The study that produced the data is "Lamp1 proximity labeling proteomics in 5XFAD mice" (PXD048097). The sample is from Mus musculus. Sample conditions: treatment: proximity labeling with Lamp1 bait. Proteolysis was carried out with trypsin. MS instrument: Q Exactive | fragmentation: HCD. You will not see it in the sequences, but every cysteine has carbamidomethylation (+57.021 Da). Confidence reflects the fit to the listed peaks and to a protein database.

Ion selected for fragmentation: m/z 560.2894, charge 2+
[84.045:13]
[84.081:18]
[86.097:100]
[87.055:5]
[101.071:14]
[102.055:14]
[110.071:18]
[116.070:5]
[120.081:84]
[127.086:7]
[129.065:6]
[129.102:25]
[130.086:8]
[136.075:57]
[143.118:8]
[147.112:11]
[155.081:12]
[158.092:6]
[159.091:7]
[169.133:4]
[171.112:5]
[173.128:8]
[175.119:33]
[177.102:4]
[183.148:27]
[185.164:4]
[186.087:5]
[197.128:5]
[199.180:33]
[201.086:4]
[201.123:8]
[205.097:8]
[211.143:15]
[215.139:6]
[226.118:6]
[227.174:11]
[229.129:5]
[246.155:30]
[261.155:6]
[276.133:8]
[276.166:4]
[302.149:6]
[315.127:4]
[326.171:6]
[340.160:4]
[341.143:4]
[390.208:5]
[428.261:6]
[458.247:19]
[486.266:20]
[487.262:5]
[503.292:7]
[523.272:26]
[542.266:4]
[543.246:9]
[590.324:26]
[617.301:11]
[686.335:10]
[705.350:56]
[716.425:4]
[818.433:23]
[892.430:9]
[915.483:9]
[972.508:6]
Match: FGPLDSLNTR, probability 99%
Modifications: none | Share of listed intensity explained: 54% | Cleavages seen: 9 of 9 | Residues the ladder does not order: none
Assigned peaks:
- 86.097: immonium L/I
- 87.055: immonium N
- 120.081: immonium F
- 127.086: internal GP-CO
- 155.081: internal GP
- 158.092: y1-NH3
- 173.128: internal SL-CO
- 175.119: y1
- 177.102: a2
- 183.148: internal PL-CO
- 201.123: internal SL
- 205.097: b2
- 211.143: internal PL
- 276.166: y2
- 302.149: b3
- 326.171: internal PLD
- 390.208: y3
- 458.247: y8++
- 486.266: y4-NH3
- 503.292: y4
- 590.324: y5
- 705.350: y6
- 818.433: y7
- 915.483: y8
- 972.508: y9